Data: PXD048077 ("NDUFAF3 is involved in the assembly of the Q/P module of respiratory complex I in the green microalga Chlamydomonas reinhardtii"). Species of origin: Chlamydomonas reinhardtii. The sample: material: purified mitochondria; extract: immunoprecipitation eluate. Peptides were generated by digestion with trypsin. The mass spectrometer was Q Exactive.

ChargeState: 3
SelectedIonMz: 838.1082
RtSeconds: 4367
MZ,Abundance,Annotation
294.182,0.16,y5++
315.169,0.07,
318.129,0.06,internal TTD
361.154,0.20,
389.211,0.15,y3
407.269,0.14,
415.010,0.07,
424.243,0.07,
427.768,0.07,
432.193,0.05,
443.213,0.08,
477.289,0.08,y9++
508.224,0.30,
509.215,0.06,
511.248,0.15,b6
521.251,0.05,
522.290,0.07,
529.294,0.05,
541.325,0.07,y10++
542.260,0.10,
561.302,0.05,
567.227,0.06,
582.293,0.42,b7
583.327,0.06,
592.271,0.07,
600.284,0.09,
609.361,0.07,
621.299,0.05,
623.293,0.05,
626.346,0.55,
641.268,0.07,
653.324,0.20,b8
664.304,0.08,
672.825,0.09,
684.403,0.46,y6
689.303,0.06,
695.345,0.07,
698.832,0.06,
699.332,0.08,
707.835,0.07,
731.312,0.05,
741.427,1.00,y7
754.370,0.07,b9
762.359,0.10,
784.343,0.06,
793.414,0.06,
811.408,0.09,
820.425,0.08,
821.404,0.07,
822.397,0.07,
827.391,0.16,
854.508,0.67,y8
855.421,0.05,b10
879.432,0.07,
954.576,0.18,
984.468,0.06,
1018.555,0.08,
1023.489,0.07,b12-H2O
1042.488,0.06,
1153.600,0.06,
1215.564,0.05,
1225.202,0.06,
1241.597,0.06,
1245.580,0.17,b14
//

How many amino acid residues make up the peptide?
26 amino acid residues.

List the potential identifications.
- AAEPAAAATTDAGFVSQVIGPVVDVR: secure